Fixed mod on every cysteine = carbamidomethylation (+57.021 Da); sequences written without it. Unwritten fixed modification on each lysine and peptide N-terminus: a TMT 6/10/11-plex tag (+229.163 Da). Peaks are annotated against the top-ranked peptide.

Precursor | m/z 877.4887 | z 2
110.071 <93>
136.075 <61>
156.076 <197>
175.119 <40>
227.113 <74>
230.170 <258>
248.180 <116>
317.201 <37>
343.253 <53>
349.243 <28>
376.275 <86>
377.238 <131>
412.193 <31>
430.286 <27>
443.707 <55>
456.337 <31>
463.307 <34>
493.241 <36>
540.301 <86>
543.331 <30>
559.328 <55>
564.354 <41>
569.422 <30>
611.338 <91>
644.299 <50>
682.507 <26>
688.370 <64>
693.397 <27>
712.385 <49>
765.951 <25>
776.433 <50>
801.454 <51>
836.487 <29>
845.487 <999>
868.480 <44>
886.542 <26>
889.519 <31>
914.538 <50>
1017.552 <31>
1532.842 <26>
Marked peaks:
  376.275 y1 +K
  463.307 y2 +S
  564.354 y3 +T
  693.397 y4 +E
  317.201 b1 +S
  430.286 b2 +L
  559.328 b3 +E
  688.370 b4 +E
  801.454 b5 +I
  914.538 b6 +I
  776.433 y5-CH4SO
  889.519 y6-CH4SO
  886.542 a6
  845.487 prec-CH4SO^2+
  868.480 prec-H2O^2+
  230.170 tag ion
Proposed peptides:
1. SLEEIIM[Oxidation]ETSK: 99%
Elemental formula: C70[13C]8H134N14[15N]2O26S
Calculated mass: 1752.9585 Da
Bond coverage: 10 of 10
Measured neutral mass: 1752.963 Da
Residues whose order the peaks leave open: none

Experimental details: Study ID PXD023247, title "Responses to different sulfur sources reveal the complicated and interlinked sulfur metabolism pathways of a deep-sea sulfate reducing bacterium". The sample originates from Oceanidesulfovibrio marinus. Recorded for this sample: run type: fraction series; strain: CS1; material: cells. Protease: trypsin. Instrument = Q Exactive Plus; fragmentation = HCD.